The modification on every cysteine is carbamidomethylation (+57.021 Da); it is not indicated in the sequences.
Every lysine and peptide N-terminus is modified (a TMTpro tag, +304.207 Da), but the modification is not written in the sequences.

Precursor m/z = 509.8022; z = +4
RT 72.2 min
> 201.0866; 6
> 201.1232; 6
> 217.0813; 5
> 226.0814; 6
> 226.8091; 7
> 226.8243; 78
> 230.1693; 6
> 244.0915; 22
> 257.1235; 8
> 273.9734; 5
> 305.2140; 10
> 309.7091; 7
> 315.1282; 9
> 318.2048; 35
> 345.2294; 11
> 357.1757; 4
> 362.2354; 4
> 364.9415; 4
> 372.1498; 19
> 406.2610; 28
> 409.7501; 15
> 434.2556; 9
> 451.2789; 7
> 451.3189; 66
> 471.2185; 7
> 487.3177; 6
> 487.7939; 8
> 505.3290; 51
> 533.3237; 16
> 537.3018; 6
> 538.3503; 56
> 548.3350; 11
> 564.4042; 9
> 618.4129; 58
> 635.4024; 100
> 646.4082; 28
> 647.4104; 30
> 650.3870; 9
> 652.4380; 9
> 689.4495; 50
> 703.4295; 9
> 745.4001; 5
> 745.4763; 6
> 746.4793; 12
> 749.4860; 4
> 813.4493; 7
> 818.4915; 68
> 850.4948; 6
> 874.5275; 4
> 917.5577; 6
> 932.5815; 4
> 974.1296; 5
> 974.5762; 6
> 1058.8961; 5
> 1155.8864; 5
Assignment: TVLAEVGAQDIPSK (high)
PTMs: only the fixed ones
Monoisotopic mass: 2035.1811 Da
Precursor error: -0.7 ppm
Bond coverage: 10 of 13
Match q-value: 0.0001
Organism: Bdellovibrio bacteriovorus
Measured neutral mass: 2035.180 Da
Order not shown by the fragments: A8-I11
Annotated peaks:
451.3189,y1 +K
538.3503,y2 +S
635.4024,y3 +P
318.2048,y3++
406.2610,b1 +T
505.3290,b2 +V
618.4129,b3 +L
689.4495,b4 +A
818.4915,b5 +E
917.5577,b6 +V
974.5762,b7 +G
487.3177,b2-H2O
201.0866,int(AE)
244.0915,int(QD)
257.1235,int(GAQ)
315.1282,int(AQD)
357.1757,int(QDI)
372.1498,int(GAQD)
305.2140,cleaved tag

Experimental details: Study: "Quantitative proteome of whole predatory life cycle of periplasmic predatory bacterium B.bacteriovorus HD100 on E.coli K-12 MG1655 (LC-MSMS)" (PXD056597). Organism of origin: Bdellovibrio bacteriovorus HD100. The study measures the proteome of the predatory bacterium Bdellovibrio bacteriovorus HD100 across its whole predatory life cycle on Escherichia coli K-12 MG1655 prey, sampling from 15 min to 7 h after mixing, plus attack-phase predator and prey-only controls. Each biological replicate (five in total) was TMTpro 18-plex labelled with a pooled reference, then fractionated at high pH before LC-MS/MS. The sample: strain: HD100 and K-12 MG1655; material: cell pellet; genotype: wild type; medium: Ca/HEPES buffer. Proteins were subjected to digestion with trypsin. Run on Orbitrap Fusion Lumos.